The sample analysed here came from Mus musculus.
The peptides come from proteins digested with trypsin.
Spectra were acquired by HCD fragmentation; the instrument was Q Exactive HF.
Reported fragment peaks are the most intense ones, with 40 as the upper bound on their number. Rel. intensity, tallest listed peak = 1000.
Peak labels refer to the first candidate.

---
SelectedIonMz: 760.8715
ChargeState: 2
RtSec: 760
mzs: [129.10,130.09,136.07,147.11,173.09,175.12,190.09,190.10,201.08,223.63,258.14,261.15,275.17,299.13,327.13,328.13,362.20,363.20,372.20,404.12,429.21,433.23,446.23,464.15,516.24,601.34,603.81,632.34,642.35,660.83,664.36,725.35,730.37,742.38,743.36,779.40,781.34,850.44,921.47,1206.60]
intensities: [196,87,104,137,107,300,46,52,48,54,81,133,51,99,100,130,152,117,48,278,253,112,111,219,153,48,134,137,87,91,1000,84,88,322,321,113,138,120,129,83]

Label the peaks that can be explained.
* 147.11 = y1 +K
* 642.35 = y6
* 779.40 = y7 +H
* 850.44 = y8 +A
* 921.47 = y9 +A
* 1206.60 = y12 +PST
* 603.81 = y12++
* 660.83 = y14++ +GG
* 725.35 = y15++ +E
* 201.08 = b2 +AE
* 130.09 = y1-NH3
* 173.09 = a2

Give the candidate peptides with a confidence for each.
AEGGPSTAAHSAHTVK, probability 99%

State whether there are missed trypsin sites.
No missed cleavages.

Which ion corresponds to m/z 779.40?
m/z 779.40 is labelled y7, which refers to the last 7 residues (HSAHTVK), charge 1+.

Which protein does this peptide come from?
Deubiquitinating protein VCPIP1 (Vcpip1, Q8CDG3), residues 854 to 869.

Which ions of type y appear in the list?
y1, y6, y7, y8, y9, y12, y14 and y15.